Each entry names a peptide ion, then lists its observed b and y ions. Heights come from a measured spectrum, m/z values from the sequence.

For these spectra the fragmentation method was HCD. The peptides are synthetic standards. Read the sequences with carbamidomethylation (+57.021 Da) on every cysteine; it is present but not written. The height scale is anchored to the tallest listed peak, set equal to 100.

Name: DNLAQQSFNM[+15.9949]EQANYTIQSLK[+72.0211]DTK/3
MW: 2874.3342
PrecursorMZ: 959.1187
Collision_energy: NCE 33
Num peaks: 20
147.113 22 y1
230.077 100 b2
248.160 22 y2
343.161 71 b3
363.187 25 y3
382.213 7 y6^2
414.198 29 b4
542.257 9 b5
563.304 38 y4
670.315 10 b6
676.388 18 y5
757.348 5 b7
763.420 56 y6
891.478 31 y7
1004.562 49 y8
1105.610 52 y9
1268.673 24 y10
1294.537 4 b11
1382.716 24 y11
1453.753 17 y12

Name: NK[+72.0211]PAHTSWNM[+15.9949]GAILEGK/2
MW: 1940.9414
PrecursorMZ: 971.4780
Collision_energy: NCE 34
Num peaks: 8
147.113 48 y1
204.134 35 y2
315.166 52 b2
333.177 40 y3
446.261 100 y4
559.345 44 y5
687.404 25 y7
1134.561 45 y10

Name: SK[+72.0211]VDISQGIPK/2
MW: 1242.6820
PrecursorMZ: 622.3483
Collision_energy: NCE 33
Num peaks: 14
147.113 75 y1
244.166 71 y2
288.155 100 b2
357.250 6 y3
387.224 10 b3
414.271 12 y4
502.251 5 b4
542.330 5 y5
615.335 4 b5
629.362 19 y6
742.446 8 y7
857.473 46 y8
956.541 72 y9
1097.584 30 b10

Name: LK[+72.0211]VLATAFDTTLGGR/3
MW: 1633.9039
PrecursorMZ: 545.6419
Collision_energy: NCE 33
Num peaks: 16
175.119 29 y1
232.140 6 y2
289.162 73 y3
314.207 49 b2
385.245 20 b7^2
402.246 81 y4
413.276 44 b3
503.294 57 y5
526.360 19 b4
597.397 14 b5
604.341 92 y6
698.445 10 b6
719.368 100 y7
769.482 12 b7
866.437 34 y8
937.474 6 y9

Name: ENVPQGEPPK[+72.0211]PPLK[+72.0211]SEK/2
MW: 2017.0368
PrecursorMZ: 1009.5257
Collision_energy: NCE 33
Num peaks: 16
147.113 6 y1
244.093 13 b2
276.155 3 y2
343.161 4 b3
563.304 4 y4
632.861 20 y10^2
754.337 9 b7
773.440 4 y6
838.449 14 y14^2
870.493 78 y7
1070.609 7 y8
1148.558 6 b10
1167.662 11 y9
1264.715 100 y10
1450.779 6 y12
1675.890 8 y14

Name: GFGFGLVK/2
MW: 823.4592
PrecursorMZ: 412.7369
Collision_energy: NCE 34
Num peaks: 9
147.113 39 y1
205.097 54 b2
246.181 59 y2
262.119 99 b3
282.181 2 y5^2
359.265 7 y3
416.287 28 y4
563.355 16 y5
620.377 100 y6

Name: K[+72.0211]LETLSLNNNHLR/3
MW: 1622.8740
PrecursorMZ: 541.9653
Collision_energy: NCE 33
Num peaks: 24
175.119 60 y1
270.156 4 y4^2
288.203 33 y2
314.207 47 b2
327.178 3 y5^2
384.199 14 y6^2
425.262 26 y3
440.741 15 y7^2
443.250 27 b3
484.257 44 y8^2
539.305 24 y4
540.799 19 y9^2
544.298 11 b4
591.323 15 y10^2
653.348 41 y5
655.844 28 y11^2
657.382 6 b5
712.386 5 y12^2
744.414 4 b6
767.391 100 y6
880.475 43 y7
967.507 99 y8
1080.591 20 y9
1181.639 15 y10

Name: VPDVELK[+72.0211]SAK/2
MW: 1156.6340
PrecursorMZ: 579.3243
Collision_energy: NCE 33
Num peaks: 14
147.113 22 y1
197.128 13 b2
218.150 8 y2
305.182 16 y3
312.155 23 b3
411.224 4 b4
505.298 15 y4
529.790 100 y9^2
540.266 4 b5
618.382 22 y5
747.425 34 y6
846.493 42 y7
961.520 72 y8
1058.573 25 y9

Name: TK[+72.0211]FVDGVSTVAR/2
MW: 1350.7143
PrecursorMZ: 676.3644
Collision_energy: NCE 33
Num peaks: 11
175.119 100 y1
246.156 4 y2
302.171 71 b2
345.224 4 y3
449.239 22 b3
504.256 28 b9^2
533.304 14 y5
689.394 29 y7
804.421 35 y8
903.489 28 y9
1050.558 31 y10

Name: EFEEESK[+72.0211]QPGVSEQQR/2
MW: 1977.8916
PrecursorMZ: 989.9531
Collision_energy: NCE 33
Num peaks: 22
175.119 7 y1
277.118 6 b2
303.178 2 y2
406.161 5 b3
431.236 5 y3
535.203 4 b4
560.279 3 y4
647.311 18 y5
664.246 3 b5
746.379 2 y6
751.278 1 b6
803.401 5 y7
900.453 100 y8
951.394 1 b7
1028.512 17 y9
1079.453 1 b8
1228.628 7 y10
1315.660 13 y11
1332.595 1 b11
1444.703 5 y12
1573.745 2 y13
1702.788 1 y14

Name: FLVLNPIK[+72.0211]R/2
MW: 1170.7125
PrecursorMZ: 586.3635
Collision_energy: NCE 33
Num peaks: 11
175.119 30 y1
261.160 100 b2
293.190 5 y4^2
360.228 21 b3
375.235 8 y2
488.319 4 y3
585.372 80 y4
699.415 74 y5
812.499 81 y6
911.567 66 y7
1024.651 4 y8

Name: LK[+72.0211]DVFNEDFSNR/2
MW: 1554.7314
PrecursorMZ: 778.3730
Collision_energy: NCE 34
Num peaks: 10
175.119 70 y1
314.207 23 b2
376.194 14 y3
429.234 54 b3
523.262 31 y4
675.371 44 b5
881.375 30 y7
1028.443 72 y8
1127.512 29 y9
1242.539 100 y10

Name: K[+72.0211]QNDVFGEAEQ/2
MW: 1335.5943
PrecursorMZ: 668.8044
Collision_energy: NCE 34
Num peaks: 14
147.076 100 y1
276.119 10 y2
329.182 25 b2
347.156 8 y3
402.698 5 b6^2
431.209 3 b7^2
443.225 8 b3
495.730 3 b8^2
558.252 28 b4
657.320 29 b5
680.289 4 y6
804.389 7 b6
861.410 9 b7
990.453 7 b8